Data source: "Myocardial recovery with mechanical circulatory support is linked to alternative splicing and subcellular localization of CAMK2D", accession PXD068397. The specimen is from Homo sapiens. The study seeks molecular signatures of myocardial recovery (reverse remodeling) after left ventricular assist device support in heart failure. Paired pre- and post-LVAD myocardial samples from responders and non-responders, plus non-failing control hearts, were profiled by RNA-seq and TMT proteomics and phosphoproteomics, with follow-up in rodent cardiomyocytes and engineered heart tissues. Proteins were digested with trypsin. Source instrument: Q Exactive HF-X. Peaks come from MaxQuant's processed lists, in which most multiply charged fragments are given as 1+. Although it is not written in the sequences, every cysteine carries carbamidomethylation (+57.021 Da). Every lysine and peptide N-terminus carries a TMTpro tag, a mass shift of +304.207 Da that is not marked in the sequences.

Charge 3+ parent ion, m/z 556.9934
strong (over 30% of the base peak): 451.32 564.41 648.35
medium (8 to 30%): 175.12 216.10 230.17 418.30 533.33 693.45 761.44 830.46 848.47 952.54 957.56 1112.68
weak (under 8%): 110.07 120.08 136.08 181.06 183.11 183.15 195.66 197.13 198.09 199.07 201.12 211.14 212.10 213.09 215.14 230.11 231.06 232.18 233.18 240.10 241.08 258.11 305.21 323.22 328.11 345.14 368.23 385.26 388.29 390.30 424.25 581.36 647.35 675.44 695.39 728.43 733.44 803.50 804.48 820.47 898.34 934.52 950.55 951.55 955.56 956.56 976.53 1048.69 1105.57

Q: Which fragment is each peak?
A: LS-H2O internal = 183.11; SQ-H2O internal = 198.09; LS internal = 201.12; SQ internal = 216.10; QE-CO internal = 230.11; DD internal = 231.06; QE-H2O internal = 240.10; QE internal = 258.11; whole tag = 305.21; SQE internal = 345.14; a(1) = 390.30; b(1) = 418.30; y(1) = 451.32; b(2) = 533.33; y(2) = 564.41; b(3) = 648.35; y(3)-H2O = 675.44; y(3) = 693.45; a(4) = 733.44; b(4) = 761.44; y(4)-H2O = 803.50; y(4)-NH3 = 804.48; a(5) = 820.47; b(5)-H2O = 830.46; b(5) = 848.47; b(6) = 976.53; b(7) = 1105.57

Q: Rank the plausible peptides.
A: IDDLSQEIK, 99%

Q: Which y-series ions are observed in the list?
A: y1, y2 and y3.